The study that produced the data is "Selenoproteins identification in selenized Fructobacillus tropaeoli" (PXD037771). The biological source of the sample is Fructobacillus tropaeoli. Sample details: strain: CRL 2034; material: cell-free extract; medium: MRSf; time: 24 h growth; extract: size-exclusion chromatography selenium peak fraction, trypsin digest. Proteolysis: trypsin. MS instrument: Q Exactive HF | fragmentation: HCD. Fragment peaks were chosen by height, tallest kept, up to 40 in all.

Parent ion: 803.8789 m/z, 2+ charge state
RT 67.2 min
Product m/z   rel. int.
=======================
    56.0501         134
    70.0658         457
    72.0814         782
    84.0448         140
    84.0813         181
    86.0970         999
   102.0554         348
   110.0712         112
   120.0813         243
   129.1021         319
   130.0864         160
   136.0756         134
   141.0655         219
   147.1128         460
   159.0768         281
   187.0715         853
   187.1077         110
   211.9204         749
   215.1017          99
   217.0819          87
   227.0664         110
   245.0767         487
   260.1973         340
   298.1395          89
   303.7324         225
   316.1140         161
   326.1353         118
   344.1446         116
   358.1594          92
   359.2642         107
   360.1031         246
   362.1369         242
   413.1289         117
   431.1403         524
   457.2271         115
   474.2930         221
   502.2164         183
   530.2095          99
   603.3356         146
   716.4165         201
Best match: ADEDVM(+15.99)DVLEDVIK (0.99)
Theoretical neutral mass: 1605.7444 Da
Intensity explained: 78%
Bond coverage: 10 of 13
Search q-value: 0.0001
Species: Fructobacillus tropaeoli
Precursor neutral mass: 1605.743 Da
Residues whose order the peaks leave open: A1-D2, M6-V8
Explained peaks:
| m/z | ion |
|---|---|
| 147.1128 | y1 |
| 260.1973 | y2 |
| 359.2642 | y3 |
| 474.2930 | y4 |
| 603.3356 | y5 |
| 716.4165 | y6 |
| 187.0715 | b2 |
| 316.1140 | b3 |
| 431.1403 | b4 |
| 530.2095 | b5 |
| 129.1021 | y1-18 |
| 130.0864 | y1-17 |
| 413.1289 | b4-18 |
| 159.0768 | a2 |
| 502.2164 | a5 |
| 187.1077 | internal DV-28 |
| 215.1017 | internal DV |
| 217.0819 | internal DE-28 |
| 227.0664 | internal DE-18 |
| 245.0767 | internal DE |
| 326.1353 | internal EDV-18 |
| 344.1446 | internal EDV |
| 358.1594 | internal LED |
| 360.1031 | internal DED |
| 362.1369 | internal DVM(+15.99) |
| 457.2271 | internal DVLE |
| 72.0814 | immonium V |
| 84.0448 | immonium E-18 |
| 84.0813 | immonium K-17 |
| 86.0970 | immonium L/I |
| 102.0554 | immonium E |